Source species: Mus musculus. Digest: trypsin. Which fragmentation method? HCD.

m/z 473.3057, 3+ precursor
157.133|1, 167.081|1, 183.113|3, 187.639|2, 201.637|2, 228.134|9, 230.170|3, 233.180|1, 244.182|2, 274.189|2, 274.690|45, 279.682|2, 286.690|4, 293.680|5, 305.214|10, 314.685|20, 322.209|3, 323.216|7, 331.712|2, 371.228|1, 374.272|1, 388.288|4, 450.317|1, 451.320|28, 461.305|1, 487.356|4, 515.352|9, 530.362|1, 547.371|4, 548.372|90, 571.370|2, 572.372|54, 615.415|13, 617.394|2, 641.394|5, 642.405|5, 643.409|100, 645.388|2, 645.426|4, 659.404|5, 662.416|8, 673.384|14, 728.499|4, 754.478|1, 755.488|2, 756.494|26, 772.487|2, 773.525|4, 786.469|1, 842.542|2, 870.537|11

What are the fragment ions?
m/z 451.320: y1
m/z 548.372: y2
m/z 274.690: y2++
m/z 662.416: y3
m/z 331.712: y3++
m/z 515.352: b2
m/z 572.372: b3
m/z 643.409: b4
m/z 756.494: b5
m/z 870.537: b6
m/z 530.362: y2-H2O
m/z 645.388: y3-NH3
m/z 374.272: a1
m/z 487.356: a2
m/z 615.415: a4
m/z 728.499: a5
m/z 842.542: a6
m/z 228.134: internal LN
m/z 305.214: intact tag

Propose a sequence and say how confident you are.
  [+304.2071]-PIGALNPK[+304.2071] - confident, 99%

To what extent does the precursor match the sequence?
The calculated m/z equals 473.3056; accordingly, the error equals +0.2 ppm.

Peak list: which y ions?
y1, y2 and y3.

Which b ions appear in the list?
b2, b3, b4, b5 and b6.